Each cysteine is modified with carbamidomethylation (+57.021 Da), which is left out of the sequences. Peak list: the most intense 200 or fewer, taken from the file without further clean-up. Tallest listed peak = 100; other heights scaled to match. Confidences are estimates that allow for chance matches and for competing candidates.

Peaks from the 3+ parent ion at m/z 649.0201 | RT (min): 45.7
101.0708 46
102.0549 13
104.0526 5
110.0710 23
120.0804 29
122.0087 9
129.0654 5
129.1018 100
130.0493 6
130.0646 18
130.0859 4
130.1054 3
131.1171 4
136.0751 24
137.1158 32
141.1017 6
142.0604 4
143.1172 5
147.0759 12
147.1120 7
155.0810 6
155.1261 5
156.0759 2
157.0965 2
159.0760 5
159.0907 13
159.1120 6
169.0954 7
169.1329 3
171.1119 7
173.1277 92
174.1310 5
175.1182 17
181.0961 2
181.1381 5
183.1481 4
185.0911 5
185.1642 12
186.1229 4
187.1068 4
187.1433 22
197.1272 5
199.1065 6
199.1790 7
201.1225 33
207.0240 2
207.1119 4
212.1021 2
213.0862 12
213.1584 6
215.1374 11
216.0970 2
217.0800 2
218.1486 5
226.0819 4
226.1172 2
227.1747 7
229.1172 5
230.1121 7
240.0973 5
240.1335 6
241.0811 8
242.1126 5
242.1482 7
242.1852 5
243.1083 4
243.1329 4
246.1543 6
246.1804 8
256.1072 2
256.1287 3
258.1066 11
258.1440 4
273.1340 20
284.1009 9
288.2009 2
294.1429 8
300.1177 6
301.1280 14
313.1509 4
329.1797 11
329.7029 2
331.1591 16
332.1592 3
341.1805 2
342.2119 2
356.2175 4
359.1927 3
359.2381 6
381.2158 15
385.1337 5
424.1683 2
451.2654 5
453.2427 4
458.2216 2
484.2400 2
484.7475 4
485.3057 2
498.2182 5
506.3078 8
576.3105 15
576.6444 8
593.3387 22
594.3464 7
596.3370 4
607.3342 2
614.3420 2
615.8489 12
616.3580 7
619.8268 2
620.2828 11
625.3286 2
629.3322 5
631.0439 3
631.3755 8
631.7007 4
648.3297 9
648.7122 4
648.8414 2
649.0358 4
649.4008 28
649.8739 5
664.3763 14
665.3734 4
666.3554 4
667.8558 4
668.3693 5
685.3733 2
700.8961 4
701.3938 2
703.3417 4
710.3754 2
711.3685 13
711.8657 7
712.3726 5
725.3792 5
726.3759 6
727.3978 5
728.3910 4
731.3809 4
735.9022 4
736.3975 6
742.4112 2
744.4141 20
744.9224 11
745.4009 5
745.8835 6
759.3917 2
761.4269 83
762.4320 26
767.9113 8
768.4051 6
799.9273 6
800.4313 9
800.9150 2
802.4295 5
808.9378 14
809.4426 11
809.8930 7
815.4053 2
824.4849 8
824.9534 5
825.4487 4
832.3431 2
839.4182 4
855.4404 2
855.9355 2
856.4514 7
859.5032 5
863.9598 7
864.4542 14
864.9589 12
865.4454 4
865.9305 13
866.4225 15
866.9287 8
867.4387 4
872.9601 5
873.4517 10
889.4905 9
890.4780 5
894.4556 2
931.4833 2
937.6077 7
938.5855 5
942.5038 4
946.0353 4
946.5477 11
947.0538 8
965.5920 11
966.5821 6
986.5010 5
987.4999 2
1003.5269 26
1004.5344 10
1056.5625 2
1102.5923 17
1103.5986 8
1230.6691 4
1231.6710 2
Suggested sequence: SLQESGLKVNQPASFAIR
Conf.: almost certain
Monoisotopic mass: 1944.0429 Da
Precursor error: -2.3 ppm
Explained intensity: 41%
Species: Homo sapiens
Fragment annotation:
101.0708	imm. Q
102.0549	imm. E
120.0804	imm. F
173.1277	a2
174.1310	a2 isotope
175.1182	y1
201.1225	b2
240.1335	SGL-H2O internal
256.1287	PAS internal
258.1440	SGL internal
288.2009	y2
329.1797	b3
342.2119	y3-NH3
359.2381	y3
381.2158	y7++
458.2216	b4
506.3078	y4
576.3105	y5-NH3
593.3387	y5
594.3464	y5 isotope
607.3342	y11-NH3++
615.8489	y11++
664.3763	y6
665.3734	y6 isotope
667.8558	b13-H2O++
700.8961	y13++
701.3938	y13++ isotope
711.3685	b14-H2O++
711.8657	b14-H2O++ isotope
712.3726	b14-H2O++ 2nd isotope
735.9022	y14-NH3++
736.3975	y14-NH3++ isotope
744.4141	y14++
744.9224	y14++ isotope
761.4269	y7
762.4320	y7 isotope
799.9273	y15-H2O++
800.4313	y15-NH3++
808.9378	y15++
809.4426	y15++ isotope
863.9598	y16-H2O++
864.4542	y16-NH3++
864.9589	y16-NH3++ isotope
872.9601	y16++
889.4905	y8
986.5010	y9-NH3
987.4999	y9-NH3 isotope
1003.5269	y9
1004.5344	y9 isotope
1056.5625	b10
1102.5923	y10
1103.5986	y10 isotope

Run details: Sample origin: Homo sapiens. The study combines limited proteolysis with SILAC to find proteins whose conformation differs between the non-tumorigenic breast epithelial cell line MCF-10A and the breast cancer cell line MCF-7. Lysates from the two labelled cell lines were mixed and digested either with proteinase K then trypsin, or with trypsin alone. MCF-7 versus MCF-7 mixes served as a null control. Conditions of this sample: material: cell lysate; method: SILAC, Q Exactive; silac pair: MCF-10A vs MCF-7. Fragmentation technique: HCD.